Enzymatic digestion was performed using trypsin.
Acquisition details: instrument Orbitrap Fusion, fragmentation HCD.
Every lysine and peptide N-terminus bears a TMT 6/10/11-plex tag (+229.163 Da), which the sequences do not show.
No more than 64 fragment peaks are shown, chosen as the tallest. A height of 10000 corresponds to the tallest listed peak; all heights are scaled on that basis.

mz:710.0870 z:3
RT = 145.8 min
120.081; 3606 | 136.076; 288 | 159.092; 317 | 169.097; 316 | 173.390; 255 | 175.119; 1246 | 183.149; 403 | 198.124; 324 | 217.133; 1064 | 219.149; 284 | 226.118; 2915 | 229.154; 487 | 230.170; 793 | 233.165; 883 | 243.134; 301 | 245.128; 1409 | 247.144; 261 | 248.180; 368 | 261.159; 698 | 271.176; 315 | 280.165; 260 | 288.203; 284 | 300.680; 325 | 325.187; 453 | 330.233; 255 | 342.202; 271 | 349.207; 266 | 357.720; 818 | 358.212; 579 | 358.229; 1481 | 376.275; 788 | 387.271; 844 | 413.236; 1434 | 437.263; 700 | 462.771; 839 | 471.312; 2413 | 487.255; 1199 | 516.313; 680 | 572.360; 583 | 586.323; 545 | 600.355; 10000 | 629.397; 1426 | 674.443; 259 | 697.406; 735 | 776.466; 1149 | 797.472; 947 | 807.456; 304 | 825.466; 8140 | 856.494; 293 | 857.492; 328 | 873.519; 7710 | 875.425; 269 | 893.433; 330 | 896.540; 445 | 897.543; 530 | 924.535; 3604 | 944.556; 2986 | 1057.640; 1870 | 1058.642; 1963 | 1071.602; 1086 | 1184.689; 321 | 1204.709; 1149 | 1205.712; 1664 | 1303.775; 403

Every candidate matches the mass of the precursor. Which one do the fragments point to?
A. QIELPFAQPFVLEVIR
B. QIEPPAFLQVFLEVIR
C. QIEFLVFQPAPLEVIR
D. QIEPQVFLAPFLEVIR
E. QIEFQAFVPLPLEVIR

The peptide is QIEPQVFLAPFLEVIR (D).

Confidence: firm, 99%
Identified fragments:
b3	600.355
b5	825.466
y7	873.519
F immonium	120.081
b6	924.535
y8	944.556
internal PQ	226.118
b2	471.312
y9 isotope	1058.642
y9	1057.640
y10 isotope	1205.712
b1	358.229
y5	629.397
internal PF	245.128
y1	175.119
internal PFLE	487.255
y6	776.466
y10	1204.709
b7	1071.602
internal PF-CO	217.133
a5	797.472
internal FL-CO	233.165
y3	387.271
tag ion	230.170
b4	697.406
y7++	437.263
internal FL	261.159
y4	516.313
a3	572.360
internal PFL	358.212
internal PFLEV	586.323
internal PQV	325.187
a6	896.540
y11	1303.775
internal PQ-CO	198.124
b8	1184.689
internal AP	169.097
y2-NH3	271.176
b5-H2O	807.456
internal IE	243.134
y7-NH3	856.494
y2	288.203
internal VF-CO	219.149
internal LEV	342.202
internal VF	247.144
a1	330.233